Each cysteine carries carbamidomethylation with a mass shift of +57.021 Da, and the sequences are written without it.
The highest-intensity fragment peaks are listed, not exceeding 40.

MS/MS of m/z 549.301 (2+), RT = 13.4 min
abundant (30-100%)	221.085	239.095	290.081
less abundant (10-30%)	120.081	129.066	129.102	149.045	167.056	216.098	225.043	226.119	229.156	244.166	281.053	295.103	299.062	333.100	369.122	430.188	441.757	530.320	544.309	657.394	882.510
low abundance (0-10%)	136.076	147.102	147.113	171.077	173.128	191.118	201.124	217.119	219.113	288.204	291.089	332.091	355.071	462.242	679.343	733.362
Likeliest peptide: TNPQLGAATPK, firm
PTMs: none
Matched intensity: 18%
Measured neutral mass: 1096.587 Da
Stretches of unproven order: T1-N2, P3-Q4, G6-T9
Annotation:
  129.102 y1-H2O
  147.113 y1
  216.098 b2
  244.166 y2
  441.757 y9²⁺
  544.309 y6
  657.394 y7
  882.510 y9

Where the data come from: Digestion: trypsin. Tandem mass spectra were obtained on Orbitrap Exploris 240 by means of HCD fragmentation.